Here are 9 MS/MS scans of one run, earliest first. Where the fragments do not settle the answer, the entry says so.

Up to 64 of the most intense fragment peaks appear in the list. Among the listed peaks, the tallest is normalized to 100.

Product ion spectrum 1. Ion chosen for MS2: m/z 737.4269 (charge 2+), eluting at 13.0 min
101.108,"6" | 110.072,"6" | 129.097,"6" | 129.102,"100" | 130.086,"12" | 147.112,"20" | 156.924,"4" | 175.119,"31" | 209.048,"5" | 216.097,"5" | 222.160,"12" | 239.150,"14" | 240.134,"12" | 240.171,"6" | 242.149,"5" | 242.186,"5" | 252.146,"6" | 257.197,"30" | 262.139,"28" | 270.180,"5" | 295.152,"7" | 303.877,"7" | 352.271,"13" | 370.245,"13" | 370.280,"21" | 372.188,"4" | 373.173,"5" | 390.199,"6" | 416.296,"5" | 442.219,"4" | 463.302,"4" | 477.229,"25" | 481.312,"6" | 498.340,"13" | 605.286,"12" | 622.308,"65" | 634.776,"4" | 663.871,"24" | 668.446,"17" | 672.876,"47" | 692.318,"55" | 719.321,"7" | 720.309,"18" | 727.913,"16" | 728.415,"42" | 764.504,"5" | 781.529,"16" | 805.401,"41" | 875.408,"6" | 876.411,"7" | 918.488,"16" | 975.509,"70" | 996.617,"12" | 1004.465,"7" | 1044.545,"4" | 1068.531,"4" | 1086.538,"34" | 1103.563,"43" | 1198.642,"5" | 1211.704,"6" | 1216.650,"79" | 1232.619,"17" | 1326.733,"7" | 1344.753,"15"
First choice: KKLQGILSQSQDK selected as M+1 (99%)
Calculated mass: 1471.8358 Da | Intensity explained: 77% | Precursor neutral mass: 1472.839 Da (M+1 peak)
Annotated peaks:
* 147.112 = y1
* 262.139 = y2
* 390.199 = y3
* 477.229 = y4
* 605.286 = y5
* 692.318 = y6
* 805.401 = y7
* 918.488 = y8
* 975.509 = y9
* 1103.563 = y10
* 1216.650 = y11
* 1344.753 = y12
* 672.876 = y12^2
* 257.197 = b2
* 370.280 = b3
* 498.340 = b4
* 668.446 = b6
* 781.529 = b7
* 996.617 = b9
* 1211.704 = b11
* 1326.733 = b12
* 663.871 = b12^2
* 129.102 = y1-H2O
* 130.086 = y1-NH3
* 372.188 = y3-H2O
* 373.173 = y3-NH3
* 1086.538 = y10-NH3
* 1198.642 = y11-H2O
* 240.171 = b2-NH3
* 352.271 = b3-H2O
* 481.312 = b4-NH3
* 764.504 = b7-NH3
* 101.108 = a1
* 727.913 = prec-H2O^2
* 728.415 = prec-NH3^2
* 216.097 = int. SQ
* 242.149 = int. LQ
* 242.186 = int. KL
* 370.245 = int. KLQ

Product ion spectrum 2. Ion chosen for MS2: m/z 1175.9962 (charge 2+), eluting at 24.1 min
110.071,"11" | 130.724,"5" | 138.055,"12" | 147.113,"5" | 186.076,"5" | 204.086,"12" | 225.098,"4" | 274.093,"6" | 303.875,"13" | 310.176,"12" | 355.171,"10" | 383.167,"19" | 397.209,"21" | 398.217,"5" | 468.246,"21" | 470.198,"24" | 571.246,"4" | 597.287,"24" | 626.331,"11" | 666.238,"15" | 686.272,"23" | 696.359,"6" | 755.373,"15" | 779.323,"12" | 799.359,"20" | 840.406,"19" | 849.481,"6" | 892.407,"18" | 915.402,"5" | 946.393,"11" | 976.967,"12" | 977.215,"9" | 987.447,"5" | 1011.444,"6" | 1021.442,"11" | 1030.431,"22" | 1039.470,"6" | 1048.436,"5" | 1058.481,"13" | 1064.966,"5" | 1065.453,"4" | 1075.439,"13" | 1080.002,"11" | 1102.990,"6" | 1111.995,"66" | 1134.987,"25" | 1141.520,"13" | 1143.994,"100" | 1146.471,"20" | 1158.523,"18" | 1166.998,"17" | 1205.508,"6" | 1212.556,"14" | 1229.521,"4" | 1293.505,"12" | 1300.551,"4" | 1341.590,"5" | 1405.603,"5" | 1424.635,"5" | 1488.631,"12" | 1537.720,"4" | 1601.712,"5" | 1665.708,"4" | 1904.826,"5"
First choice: ASSHSTDLM(+15.99)EAM(+31.99)AMGSVEASYK (45%); ASSHSTDLM(+15.99)EAMAM(+31.99)GSVEASYK (45%)
Precursor neutral mass: 2349.978 Da
Annotated peaks for the first candidate:
* 147.113 = y1
* 310.176 = y2
* 397.209 = y3
* 468.246 = y4
* 597.287 = y5
* 696.359 = y6
* 840.406 = y8
* 1205.508 = y11
* 1405.603 = y13
* 1665.708 = y15
* 383.167 = b4
* 470.198 = b5
* 571.246 = b6
* 686.272 = b7
* 799.359 = b8
* 946.393 = b9
* 1075.439 = b10
* 1146.471 = b11
* 1488.631 = y14-CH4SO
* 1601.712 = y15-CH4SO
* 1904.826 = y18-CH4SO
* 355.171 = a4
* 1143.994 = prec-CH4SO^2
* 1166.998 = prec-H2O^2
* 110.071 = imm. H

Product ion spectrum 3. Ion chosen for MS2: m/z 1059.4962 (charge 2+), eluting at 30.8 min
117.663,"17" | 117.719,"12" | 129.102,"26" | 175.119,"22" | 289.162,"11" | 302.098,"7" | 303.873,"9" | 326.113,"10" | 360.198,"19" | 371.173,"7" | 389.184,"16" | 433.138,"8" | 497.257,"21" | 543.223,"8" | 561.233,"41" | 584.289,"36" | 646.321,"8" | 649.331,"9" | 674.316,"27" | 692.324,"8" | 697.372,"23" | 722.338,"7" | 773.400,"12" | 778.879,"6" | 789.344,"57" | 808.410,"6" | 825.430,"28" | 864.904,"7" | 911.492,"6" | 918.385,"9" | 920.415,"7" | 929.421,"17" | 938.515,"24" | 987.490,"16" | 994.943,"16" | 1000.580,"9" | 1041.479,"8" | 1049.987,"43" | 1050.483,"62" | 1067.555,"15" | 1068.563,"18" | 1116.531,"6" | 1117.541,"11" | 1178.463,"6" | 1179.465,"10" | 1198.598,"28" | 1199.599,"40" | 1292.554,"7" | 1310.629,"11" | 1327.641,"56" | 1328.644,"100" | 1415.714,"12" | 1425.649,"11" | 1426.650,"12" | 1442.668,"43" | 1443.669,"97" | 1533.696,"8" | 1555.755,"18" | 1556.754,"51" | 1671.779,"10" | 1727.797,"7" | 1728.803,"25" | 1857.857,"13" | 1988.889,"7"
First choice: KMEGDLNEM(+15.99)EIQLGHSNR selected as M+1 (90%)
Calculated mass: 2115.9677 Da | Intensity explained: 42% | Precursor neutral mass: 2116.978 Da (M+1 peak)
Annotated peaks:
* 175.119 = y1
* 289.162 = y2
* 1443.669 = y12
* 722.338 = y12^2
* 1556.754 = y13
* 778.879 = y13^2
* 1671.779 = y14
* 1728.803 = y15
* 864.904 = y15^2
* 1857.857 = y16
* 929.421 = y16^2
* 1988.889 = y17
* 994.943 = y17^2
* 389.184 = b3
* 561.233 = b5
* 674.316 = b6
* 1425.649 = y12-H2O
* 1426.650 = y12-NH3
* 920.415 = y16-H2O^2
* 371.173 = b3-H2O
* 543.223 = b5-H2O
* 646.321 = a6
* 1049.987 = prec-H2O^2
* 1050.483 = prec-NH3^2
* 302.098 = int. EGD
* 433.138 = int. MEGD

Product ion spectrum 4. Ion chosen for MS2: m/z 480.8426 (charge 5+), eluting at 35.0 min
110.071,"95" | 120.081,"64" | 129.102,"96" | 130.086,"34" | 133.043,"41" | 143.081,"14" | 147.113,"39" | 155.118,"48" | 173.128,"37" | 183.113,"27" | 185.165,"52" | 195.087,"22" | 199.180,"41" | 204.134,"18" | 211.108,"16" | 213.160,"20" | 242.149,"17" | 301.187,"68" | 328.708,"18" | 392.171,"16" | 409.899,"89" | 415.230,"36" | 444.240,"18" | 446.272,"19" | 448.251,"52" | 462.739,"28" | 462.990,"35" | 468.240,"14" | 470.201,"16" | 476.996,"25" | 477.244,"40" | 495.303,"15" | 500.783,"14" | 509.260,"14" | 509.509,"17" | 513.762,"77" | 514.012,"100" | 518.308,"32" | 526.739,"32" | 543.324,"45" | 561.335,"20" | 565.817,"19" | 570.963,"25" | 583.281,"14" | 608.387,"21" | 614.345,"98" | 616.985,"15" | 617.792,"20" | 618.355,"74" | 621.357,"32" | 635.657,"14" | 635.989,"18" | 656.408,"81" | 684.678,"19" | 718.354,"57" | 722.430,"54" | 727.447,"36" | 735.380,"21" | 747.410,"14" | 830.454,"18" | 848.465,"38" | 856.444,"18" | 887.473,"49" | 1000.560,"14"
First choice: M(+15.99)SIFGHSMGGHGALIC(+57.02)ALKNPGK selected as M+1 (55%); MSIFGHSM(+15.99)GGHGALIC(+57.02)ALKNPGK selected as M+1 (40%)
Precursor neutral mass: 2399.177 Da (M+1 peak)
Annotated peaks for the first candidate:
* 147.113 = y1
* 204.134 = y2
* 301.187 = y3
* 415.230 = y4
* 543.324 = y5
* 656.408 = y6
* 328.708 = y6^2
* 727.447 = y7
* 887.473 = y8
* 444.240 = y8^2
* 1000.560 = y9
* 500.783 = y9^2
* 621.357 = y12^2
* 570.963 = y17^3
* 635.657 = y19^3
* 684.678 = y20^3
* 129.102 = y1-H2O
* 130.086 = y1-NH3
* 242.149 = int. GAL
* 110.071 = imm. H
* 120.081 = imm. F
* 133.043 = imm. C(cam)
* 635.989 = y19^3 isotope

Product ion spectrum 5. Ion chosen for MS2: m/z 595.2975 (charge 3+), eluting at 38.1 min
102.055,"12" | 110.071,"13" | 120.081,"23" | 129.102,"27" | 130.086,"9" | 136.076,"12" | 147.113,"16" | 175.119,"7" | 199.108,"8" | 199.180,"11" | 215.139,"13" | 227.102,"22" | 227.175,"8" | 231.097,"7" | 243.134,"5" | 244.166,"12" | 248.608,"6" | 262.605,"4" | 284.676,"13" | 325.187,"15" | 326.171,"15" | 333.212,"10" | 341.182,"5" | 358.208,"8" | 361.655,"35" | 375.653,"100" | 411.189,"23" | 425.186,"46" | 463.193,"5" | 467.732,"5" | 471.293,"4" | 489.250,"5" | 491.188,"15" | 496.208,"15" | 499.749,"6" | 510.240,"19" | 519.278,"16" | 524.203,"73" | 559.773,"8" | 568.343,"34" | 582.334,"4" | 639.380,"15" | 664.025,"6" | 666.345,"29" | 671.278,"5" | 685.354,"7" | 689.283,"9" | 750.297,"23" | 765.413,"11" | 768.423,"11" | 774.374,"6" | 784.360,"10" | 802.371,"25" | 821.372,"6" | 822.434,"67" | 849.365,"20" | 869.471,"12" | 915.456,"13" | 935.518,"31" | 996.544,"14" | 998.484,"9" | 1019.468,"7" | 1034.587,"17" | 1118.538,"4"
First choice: C(+39.99)RSHPEVIGVFGESVK (70%); something unlisted (30%)
Precursor neutral mass: 1782.871 Da
Annotated peaks:
* 147.113 = y1
* 333.212 = y3
* 519.278 = y5
* 666.345 = y6
* 765.413 = y7
* 822.434 = y8
* 935.518 = y9
* 1034.587 = y10
* 524.203 = b4
* 262.605 = b4^2
* 750.297 = b6
* 375.653 = b6^2
* 849.365 = b7
* 425.186 = b7^2
* 1019.468 = b9
* 510.240 = b9^2
* 1118.538 = b10
* 559.773 = b10^2
* 129.102 = y1-H2O
* 130.086 = y1-NH3
* 496.208 = a4
* 821.372 = a7
* 199.108 = int. PE-CO
* 227.102 = int. PE
* 326.171 = int. PEV
* 102.055 = imm. E
* 110.071 = imm. H
* 120.081 = imm. F

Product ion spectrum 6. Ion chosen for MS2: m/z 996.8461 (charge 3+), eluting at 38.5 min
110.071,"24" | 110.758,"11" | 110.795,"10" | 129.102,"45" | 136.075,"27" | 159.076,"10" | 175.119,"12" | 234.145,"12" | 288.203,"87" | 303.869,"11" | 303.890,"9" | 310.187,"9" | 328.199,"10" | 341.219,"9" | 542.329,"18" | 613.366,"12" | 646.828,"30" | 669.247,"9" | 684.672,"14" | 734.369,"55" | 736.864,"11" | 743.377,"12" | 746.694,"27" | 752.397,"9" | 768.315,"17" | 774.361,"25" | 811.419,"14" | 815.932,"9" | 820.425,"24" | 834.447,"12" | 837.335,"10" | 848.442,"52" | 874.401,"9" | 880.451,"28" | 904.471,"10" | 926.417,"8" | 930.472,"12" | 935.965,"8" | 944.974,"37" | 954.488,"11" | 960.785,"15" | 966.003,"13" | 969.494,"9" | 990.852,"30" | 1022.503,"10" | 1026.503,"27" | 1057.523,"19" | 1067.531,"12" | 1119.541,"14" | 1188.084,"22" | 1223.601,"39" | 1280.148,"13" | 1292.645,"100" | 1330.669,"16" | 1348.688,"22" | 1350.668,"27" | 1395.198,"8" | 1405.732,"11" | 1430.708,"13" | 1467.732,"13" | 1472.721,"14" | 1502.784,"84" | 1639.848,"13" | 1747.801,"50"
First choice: KAQTLASNQDYKHPLPQYTSLAEDLR selected as M+1 (99%)
Calculated mass: 2986.5148 Da | Intensity explained: 59% | Precursor neutral mass: 2987.516 Da (M+1 peak)
Annotated peaks:
* 175.119 = y1
* 288.203 = y2
* 904.471 = y8
* 1067.531 = y9
* 1292.645 = y11
* 646.828 = y11^2
* 1405.732 = y12
* 1502.784 = y13
* 1639.848 = y14
* 820.425 = y14^2
* 966.003 = y16^2
* 1188.084 = y20^2
* 1223.601 = y21^2
* 1280.148 = y22^2
* 1330.669 = y23^2
* 328.199 = b3
* 542.329 = b5
* 613.366 = b6
* 1057.523 = b10
* 1348.688 = b12
* 743.377 = b13^2
* 848.442 = b15^2
* 1350.668 = b24^2
* 811.419 = y14-H2O^2
* 310.187 = b3-H2O
* 1467.732 = b13-H2O
* 734.369 = b13-H2O^2
* 159.076 = int. AS
* 110.071 = imm. H
* 136.075 = imm. Y

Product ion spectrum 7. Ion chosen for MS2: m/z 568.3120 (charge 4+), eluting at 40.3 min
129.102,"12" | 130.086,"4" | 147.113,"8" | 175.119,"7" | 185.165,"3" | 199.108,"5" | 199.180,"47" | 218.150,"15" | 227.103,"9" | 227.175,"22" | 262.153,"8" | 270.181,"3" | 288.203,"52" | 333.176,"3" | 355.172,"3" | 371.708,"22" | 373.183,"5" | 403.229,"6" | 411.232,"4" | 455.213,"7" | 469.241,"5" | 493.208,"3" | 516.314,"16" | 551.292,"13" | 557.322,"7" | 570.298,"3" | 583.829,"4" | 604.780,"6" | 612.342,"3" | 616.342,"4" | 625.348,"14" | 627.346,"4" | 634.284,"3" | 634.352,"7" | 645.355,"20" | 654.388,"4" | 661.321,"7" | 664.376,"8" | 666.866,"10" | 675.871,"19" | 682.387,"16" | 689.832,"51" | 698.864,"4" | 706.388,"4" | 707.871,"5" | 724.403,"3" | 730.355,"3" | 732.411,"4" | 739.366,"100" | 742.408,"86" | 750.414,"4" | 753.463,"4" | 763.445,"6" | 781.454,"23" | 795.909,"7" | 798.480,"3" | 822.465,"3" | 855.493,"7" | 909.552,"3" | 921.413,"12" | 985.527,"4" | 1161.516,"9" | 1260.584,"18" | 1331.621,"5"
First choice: ESRPVIVKEQTM(+15.99)LPELDLR selected as M+1 (99%)
Calculated mass: 2268.2148 Da | Intensity explained: 46% | Precursor neutral mass: 2269.219 Da (M+1 peak)
Annotated peaks:
* 175.119 = y1
* 288.203 = y2
* 403.229 = y3
* 516.314 = y4
* 645.355 = y5
* 742.408 = y6
* 371.708 = y6^2
* 855.493 = y7
* 373.183 = b3
* 682.387 = b6
* 781.454 = b7
* 909.552 = b8
* 583.829 = b10^2
* 634.352 = b11^2
* 707.871 = b12^2
* 627.346 = y5-H2O
* 724.403 = y6-H2O
* 355.172 = b3-H2O
* 551.292 = b5-H2O
* 664.376 = b6-H2O
* 763.445 = b7-H2O
* 625.348 = b11-H2O^2
* 698.864 = b12-H2O^2
* 654.388 = a6
* 753.463 = a7
* 199.108 = int. PE-CO
* 227.103 = int. PE
* 455.213 = int. PELD

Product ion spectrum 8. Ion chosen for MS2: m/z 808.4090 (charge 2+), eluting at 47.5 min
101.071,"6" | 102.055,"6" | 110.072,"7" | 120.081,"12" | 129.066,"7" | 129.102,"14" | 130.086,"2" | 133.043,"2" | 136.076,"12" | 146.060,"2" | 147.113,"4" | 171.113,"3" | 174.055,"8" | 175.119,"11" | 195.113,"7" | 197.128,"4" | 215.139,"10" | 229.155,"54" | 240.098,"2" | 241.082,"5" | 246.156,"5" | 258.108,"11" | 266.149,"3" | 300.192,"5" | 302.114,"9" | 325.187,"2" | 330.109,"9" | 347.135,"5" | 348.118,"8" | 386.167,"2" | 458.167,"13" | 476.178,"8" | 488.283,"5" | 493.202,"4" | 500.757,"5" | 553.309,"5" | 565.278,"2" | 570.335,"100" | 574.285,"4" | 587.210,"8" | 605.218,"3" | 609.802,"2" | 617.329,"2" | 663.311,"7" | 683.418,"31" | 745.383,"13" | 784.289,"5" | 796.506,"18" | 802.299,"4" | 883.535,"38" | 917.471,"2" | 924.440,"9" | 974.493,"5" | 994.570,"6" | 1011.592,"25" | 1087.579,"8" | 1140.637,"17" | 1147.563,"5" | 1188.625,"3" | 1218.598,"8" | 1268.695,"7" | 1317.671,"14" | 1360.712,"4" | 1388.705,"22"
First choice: EW(+31.99)QEQSIIPNLAR (90%)
Calculated mass: 1614.8002 Da | Intensity explained: 54% | Precursor neutral mass: 1614.803 Da
Annotated peaks:
* 175.119 = y1
* 246.156 = y2
* 570.335 = y5
* 683.418 = y6
* 796.506 = y7
* 883.535 = y8
* 1011.592 = y9
* 1140.637 = y10
* 1268.695 = y11
* 348.118 = b2
* 476.178 = b3
* 605.218 = b4
* 553.309 = y5-NH3
* 994.570 = y9-NH3
* 330.109 = b2-H2O
* 458.167 = b3-H2O
* 587.210 = b4-H2O
* 802.299 = b6-H2O
* 102.055 = a1
* 240.098 = int. QE-H2O
* 258.108 = int. QE
* 325.187 = int. IPN
* 347.135 = int. W(+31.99)Q
* 386.167 = int. QEQ
* 101.071 = imm. Q

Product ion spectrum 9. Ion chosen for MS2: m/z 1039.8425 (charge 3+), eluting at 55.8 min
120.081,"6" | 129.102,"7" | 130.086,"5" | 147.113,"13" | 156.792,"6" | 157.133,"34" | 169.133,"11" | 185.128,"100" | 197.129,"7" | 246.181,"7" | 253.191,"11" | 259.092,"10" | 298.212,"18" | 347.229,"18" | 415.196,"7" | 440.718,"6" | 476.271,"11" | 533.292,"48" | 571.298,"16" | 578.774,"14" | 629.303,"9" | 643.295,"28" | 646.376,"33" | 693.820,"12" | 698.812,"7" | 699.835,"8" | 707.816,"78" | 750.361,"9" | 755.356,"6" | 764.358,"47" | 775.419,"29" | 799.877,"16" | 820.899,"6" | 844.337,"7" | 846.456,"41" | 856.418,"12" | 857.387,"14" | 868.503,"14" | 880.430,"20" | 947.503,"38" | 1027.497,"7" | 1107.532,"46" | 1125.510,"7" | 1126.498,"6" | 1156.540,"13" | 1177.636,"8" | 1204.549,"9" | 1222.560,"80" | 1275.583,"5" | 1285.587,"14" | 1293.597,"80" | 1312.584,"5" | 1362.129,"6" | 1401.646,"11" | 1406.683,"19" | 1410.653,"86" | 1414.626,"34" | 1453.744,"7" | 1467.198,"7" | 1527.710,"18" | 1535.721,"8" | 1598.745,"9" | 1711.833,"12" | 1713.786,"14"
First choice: LALPVW(+31.99)RPPDFEEELADC(+57.02)TAELGETVK (85%); something unlisted (15%)
Calculated mass: 3116.5012 Da | Intensity explained: 68% | Precursor neutral mass: 3116.506 Da
Annotated peaks:
* 147.113 = y1
* 246.181 = y2
* 347.229 = y3
* 476.271 = y4
* 533.292 = y5
* 646.376 = y6
* 775.419 = y7
* 846.456 = y8
* 947.503 = y9
* 1107.532 = y10
* 1222.560 = y11
* 1293.597 = y12
* 1406.683 = y13
* 1535.721 = y14
* 1125.510 = y20^2
* 1312.584 = y22^2
* 1362.129 = y23^2
* 1410.653 = y24^2
* 1467.198 = y25^2
* 185.128 = b2
* 298.212 = b3
* 868.503 = b7
* 1177.636 = b10
* 1453.744 = b12
* 1711.833 = b14
* 856.418 = b14^2
* 129.102 = y1-H2O
* 130.086 = y1-NH3
* 1204.549 = y11-H2O
* 1275.583 = y12-H2O
* 1401.646 = y24-H2O^2
* 157.133 = a2
* 169.133 = int. PV-CO
* 197.129 = int. PV
* 259.092 = int. EE
* 415.196 = int. PVW(+31.99)
* 571.298 = int. PVW(+31.99)R
* 120.081 = imm. F

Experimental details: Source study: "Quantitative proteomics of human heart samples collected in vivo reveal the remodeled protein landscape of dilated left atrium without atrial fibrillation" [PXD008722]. Derived from Homo sapiens. Conditions of this sample: material: right atrium biopsy; clinical group: mitral valve regurgitation; fraction: 7. Proteolytic enzyme: trypsin. Spectra were acquired by HCD fragmentation; the instrument was Q Exactive.